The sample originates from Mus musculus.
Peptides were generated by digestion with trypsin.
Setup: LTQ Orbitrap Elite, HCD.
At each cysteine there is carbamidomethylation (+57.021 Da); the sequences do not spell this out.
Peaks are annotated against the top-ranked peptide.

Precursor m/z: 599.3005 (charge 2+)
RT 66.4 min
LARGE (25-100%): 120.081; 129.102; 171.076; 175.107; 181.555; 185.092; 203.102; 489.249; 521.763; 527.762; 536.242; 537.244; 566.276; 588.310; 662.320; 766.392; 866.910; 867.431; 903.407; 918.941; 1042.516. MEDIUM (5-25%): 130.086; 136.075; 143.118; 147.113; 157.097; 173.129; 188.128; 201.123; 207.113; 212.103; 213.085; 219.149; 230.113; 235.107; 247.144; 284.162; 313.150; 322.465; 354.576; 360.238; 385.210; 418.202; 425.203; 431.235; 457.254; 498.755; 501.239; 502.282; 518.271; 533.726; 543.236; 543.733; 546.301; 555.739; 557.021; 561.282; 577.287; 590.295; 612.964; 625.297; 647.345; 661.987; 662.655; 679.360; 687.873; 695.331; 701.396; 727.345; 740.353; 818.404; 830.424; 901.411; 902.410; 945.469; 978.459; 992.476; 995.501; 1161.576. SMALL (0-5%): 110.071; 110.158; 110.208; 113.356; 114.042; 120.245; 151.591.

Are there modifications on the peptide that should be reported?
Yes. Reportable: oxidation on M8.

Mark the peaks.
566.28	y4
867.43	y7
489.25	y8-H2O++
203.10	b2
185.09	b2-H2O
766.39	y6
175.11	a2
120.08	Imm-F
590.30	prec-H2O++
995.50	y8
679.36	y5
313.15	b3-H2O

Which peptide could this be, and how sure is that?
TTQTSLPM(ox)FR
Chance of being right: 90%
Next best: TTQTSLP(ox)MFR (prob. 5%)

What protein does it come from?
Sorting nexin-1 (Snx1, Q9WV80), residues 168 to 177.

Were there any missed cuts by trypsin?
Zero missed sites.

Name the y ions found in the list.
y4, y5, y6, y7 and y8.